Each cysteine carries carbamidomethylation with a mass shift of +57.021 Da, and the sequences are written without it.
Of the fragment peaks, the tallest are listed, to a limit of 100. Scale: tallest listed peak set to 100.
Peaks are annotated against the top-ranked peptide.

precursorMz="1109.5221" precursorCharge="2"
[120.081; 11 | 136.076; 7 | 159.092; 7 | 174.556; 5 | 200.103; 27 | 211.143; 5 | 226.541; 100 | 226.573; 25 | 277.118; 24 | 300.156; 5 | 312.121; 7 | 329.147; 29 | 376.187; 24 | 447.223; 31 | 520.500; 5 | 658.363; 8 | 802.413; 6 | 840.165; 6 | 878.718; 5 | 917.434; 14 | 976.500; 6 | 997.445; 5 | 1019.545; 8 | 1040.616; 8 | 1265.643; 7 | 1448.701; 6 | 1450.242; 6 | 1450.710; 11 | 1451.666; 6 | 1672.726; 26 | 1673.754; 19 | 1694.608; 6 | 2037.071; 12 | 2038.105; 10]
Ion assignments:
- 1672.726: y15+
- 277.118: b2+
- 376.187: b3+
- 447.223: b4+
- 300.156: int(EVA)
- 120.081: imm(F)
- 136.076: imm(Y)
Top hit: FEVAVPELPDHIDPASYMTS
Confidence: uncertain, 60%
Also possible: anything else (uncertain, 40%)
Precursor neutral mass: 2217.030 Da
Further peaks fit a co-eluting peptide: AQEVPSWASGNYPLIEHEYDAIVVGAGGAGLR, 3+, precursor 1109.55. Ions: b2+ 200.103, b3+ 329.147, y8+ 658.363, y12+ 1040.616, y20+ 2037.071

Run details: The sample was obtained from Fomitopsis pinicola. Peptides were generated by digestion with trypsin. Instrument | Orbitrap Exploris 480.